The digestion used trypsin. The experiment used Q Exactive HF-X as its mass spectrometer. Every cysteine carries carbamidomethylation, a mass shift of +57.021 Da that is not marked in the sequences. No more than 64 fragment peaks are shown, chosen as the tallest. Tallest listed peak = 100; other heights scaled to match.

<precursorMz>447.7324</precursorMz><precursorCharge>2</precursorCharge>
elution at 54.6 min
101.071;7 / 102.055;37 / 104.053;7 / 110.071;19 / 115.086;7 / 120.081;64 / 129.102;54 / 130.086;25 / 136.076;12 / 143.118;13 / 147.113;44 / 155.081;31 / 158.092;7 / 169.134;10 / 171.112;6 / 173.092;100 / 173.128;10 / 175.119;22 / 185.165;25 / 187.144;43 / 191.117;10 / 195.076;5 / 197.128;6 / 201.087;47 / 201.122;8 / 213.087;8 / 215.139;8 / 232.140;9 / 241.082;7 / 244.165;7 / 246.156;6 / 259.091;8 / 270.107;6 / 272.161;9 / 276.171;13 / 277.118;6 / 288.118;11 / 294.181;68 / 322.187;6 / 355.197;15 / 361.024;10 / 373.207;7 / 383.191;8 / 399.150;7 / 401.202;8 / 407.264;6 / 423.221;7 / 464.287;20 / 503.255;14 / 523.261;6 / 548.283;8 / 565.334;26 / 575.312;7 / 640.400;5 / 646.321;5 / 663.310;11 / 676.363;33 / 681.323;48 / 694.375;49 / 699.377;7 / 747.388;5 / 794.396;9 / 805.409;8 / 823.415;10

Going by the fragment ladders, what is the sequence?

Precursor m/z = 447.7324, charge = 2+, neutral mass = 893.450 Da.

With water plus a proton (19.018) as the starting point, the y ladder from the C-terminus reads:
y1 147.113: +128.095 = K
y2 294.181: +147.068 = F
y3 407.264: +113.083 = L/I
y4 464.287: +57.023 = G
y5 565.334: +101.047 = T
y6 694.375: +129.041 = E
y7 823.415: +129.040 = E
How far from the last y ion to MH+? 71.04 = A

Match = AEETGIFK, mass (calc.) = 893.449 Da. The ladders do not distinguish L from I.

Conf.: 0.99
Peak labels: imm E at 102.055, imm F at 120.081, y1-H2O at 129.102, y1-NH3 at 130.086, int(GI-CO) at 143.118, y1 at 147.113, int(GI) at 171.112, a2 at 173.092, b2 at 201.087, int(EE-H2O) at 241.082, int(EE) at 259.091, int(ETG-H2O) at 270.107, int(TGI) at 272.161, y2-H2O at 276.171, int(ETG) at 288.118, y2 at 294.181, int(ETGI) at 401.202, y3 at 407.264, y4 at 464.287, y5 at 565.334, y6-H2O at 676.363, y6 at 694.375, y7-H2O at 805.409, y7 at 823.415